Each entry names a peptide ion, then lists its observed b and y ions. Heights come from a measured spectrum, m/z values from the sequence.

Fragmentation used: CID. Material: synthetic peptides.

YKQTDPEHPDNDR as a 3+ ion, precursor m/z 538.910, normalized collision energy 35
175.119	2	y1
292.166	12	b2
308.638	5	y5++
377.167	11	y6++
404.189	4	y3
420.224	6	b3
490.215	100	y8++
500.230	7	b8++
519.216	2	y4
521.272	2	b4
547.729	3	y9++
598.252	14	y10++
606.270	1	b10++
616.269	28	y5
636.299	31	b5
662.282	33	y11++
663.291	4	b11++
720.805	7	b12++
753.327	3	y6
862.394	3	b7
979.423	3	y8
999.453	2	b8

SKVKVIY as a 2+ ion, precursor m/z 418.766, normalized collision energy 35
182.081	83	y1
216.134	32	b2
295.165	17	y2
315.203	14	b3
328.229	33	b6++
375.250	11	y6++
394.234	5	y3
443.298	8	b4
522.329	21	y4
542.366	12	b5
621.397	100	y5
655.450	92	b6

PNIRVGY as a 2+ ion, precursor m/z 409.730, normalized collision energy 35
182.081	28	y1
212.103	56	b2
239.103	18	y2
241.148	5	b4++
290.682	6	b5++
319.193	16	b6++
325.187	11	b3
338.171	11	y3
481.288	16	b4
494.272	45	y4
580.357	11	b5
607.356	100	y5
637.378	21	b6
721.399	77	y6

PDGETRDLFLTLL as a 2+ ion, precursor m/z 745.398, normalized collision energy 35
245.186	5	y2
346.234	7	y3
399.151	7	b4
442.709	2	b8++
459.318	5	y4
516.243	7	b9++
572.785	24	b10++
606.386	7	y5
610.848	2	y10++
623.309	100	b11++
656.300	18	b6
679.851	69	b12++
719.470	2	y6
771.327	9	b7
884.411	24	b8
1031.479	31	b9
1091.646	7	y9
1144.563	53	b10
1245.611	20	b11
1277.710	2	y11

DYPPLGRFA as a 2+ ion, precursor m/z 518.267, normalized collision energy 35
279.098	3	b2
376.150	3	b3
379.221	100	y7++
450.246	2	y4
460.753	2	y8++
473.203	4	b4
643.309	1	b6
660.383	5	y6
757.436	5	y7

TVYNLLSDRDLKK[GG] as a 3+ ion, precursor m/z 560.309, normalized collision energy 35
201.123	4	b2
488.265	2	y7++
544.807	4	y8++
601.349	2	y9++
658.370	4	y10++
739.902	100	y11++

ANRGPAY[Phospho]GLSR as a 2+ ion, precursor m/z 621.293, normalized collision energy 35
175.119	1	y1
186.087	1	b2
262.151	14	y2
284.154	2	b6++
338.147	2	y5++
342.188	44	b3
373.665	2	y6++
375.235	3	y3
399.210	25	b4
422.192	4	y7++
432.257	22	y4
434.179	5	b8++
450.702	4	y8++
490.721	8	b9++
496.263	4	b5
528.753	65	y9++
534.237	12	b10++
567.300	26	b6
585.774	45	y10++
675.286	16	y5
746.323	5	y6
810.329	18	b7
843.376	49	y7
867.351	7	b8
900.398	100	y8
980.435	30	b9
1056.499	1	y9
1067.467	13	b10

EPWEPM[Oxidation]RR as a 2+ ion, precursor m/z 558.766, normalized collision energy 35
175.119	2	y1
288.158	3	y4++
352.679	2	y5++
413.182	3	b3
445.719	6	y6++
494.245	100	y7++
542.225	4	b4
575.308	5	y4
942.414	1	b7

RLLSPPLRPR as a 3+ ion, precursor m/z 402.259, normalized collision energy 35
175.119	48	y1
214.640	5	y3++
235.658	5	b4++
270.192	12	b2
271.182	5	y4++
272.172	26	y2
284.184	7	b5++
319.708	7	y5++
332.711	5	b6++
368.235	62	y6++
383.277	26	b3
389.253	14	b7++
411.751	17	y7++
428.273	7	y3
467.303	17	b8++
468.293	33	y8++
470.309	100	b4
515.830	24	b9++
524.835	93	y9++
541.357	5	y4
638.410	12	y5
664.414	5	b6
735.462	5	y6
777.498	2	b7
822.494	2	y7

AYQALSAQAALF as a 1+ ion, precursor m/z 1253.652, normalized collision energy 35
547.287	2	b5
705.357	2	b7
833.415	5	b8
904.452	17	b9
975.489	53	b10
1088.573	100	b11

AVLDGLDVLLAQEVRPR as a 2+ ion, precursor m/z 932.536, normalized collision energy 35
272.172	2	y2
428.273	2	y3
527.341	8	y4
541.327	2	y9++
590.862	26	y10++
648.375	4	y11++
656.384	2	y5
684.356	2	b7
733.428	100	y13++
783.425	3	b8
784.442	3	y6
790.941	4	y14++
796.954	1	b15++
847.483	3	y15++
855.480	5	y7
896.509	2	b9
968.564	4	y8
1081.648	3	y9
1180.716	4	y10
1295.743	1	y11
1337.731	1	b13
1592.901	3	b15

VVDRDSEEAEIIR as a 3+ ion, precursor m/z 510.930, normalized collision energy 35
175.119	6	y1
199.144	13	b2
201.147	5	y3++
265.668	2	y4++
288.203	24	y2
301.187	11	y5++
314.171	3	b3
336.669	2	b6++
365.708	4	y6++
401.287	51	y3
430.230	2	y7++
465.712	42	b8++
470.272	3	b4
473.746	6	y8++
501.230	45	b9++
530.330	54	y4
531.259	8	y9++
565.752	36	b10++
585.299	2	b5
601.367	39	y5
609.310	24	y10++
622.294	43	b11++
666.823	100	y11++
672.331	11	b6
678.836	7	b12++
716.357	16	y12++
730.409	15	y6
801.374	14	b7
859.452	1	y7
930.416	10	b8
1001.453	4	b9
1130.496	5	b10